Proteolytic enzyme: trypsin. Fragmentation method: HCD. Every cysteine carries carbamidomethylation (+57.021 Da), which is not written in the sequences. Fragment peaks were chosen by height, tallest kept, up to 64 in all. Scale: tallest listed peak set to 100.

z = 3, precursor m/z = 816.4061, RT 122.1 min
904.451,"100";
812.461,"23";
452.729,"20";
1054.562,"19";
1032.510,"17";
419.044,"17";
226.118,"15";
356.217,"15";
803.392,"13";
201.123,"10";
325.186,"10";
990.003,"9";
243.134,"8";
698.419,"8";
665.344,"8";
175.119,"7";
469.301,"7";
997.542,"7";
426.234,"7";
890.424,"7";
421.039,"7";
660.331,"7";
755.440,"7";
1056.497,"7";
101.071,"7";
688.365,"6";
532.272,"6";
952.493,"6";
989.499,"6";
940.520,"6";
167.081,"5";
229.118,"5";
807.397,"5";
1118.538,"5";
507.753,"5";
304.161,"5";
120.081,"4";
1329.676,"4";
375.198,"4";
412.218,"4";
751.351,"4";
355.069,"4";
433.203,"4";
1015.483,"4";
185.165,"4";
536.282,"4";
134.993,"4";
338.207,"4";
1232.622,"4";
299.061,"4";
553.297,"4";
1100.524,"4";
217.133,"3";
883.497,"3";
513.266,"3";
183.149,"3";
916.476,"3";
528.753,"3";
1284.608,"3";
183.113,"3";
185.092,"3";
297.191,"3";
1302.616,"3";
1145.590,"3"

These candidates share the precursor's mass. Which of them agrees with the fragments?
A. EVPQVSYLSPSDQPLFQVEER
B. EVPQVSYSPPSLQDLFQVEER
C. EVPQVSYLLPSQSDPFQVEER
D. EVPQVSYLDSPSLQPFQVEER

D, sequence EVPQVSYLDSPSLQPFQVEER. The counts of b and y ions that match are 13 for A, 11 for B, 12 for C and 19 for D.

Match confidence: secure
Marked peaks:
175.119  y1
304.161  y2
433.203  y3
532.272  y4
660.331  y5
807.397  y6
904.451  y7
452.729  y7(2+)
1032.510  y8
1145.590  y9
1232.622  y10
1329.676  y11
665.344  y11(2+)
229.118  b2
553.297  b5
803.392  b7
916.476  b8
1118.538  b10
1302.616  b12
1015.483  y8-17
507.753  y8-18(2+)
1100.524  b10-18
1284.608  b12-18
201.123  a2
167.081  internal-SP-18
185.092  internal-SP
226.118  internal-PQ
325.186  internal-VPQ
412.218  internal-PQVS
426.234  internal-PSLQ
688.365  internal-PQVSYL
101.071  immonium Q
120.081  immonium F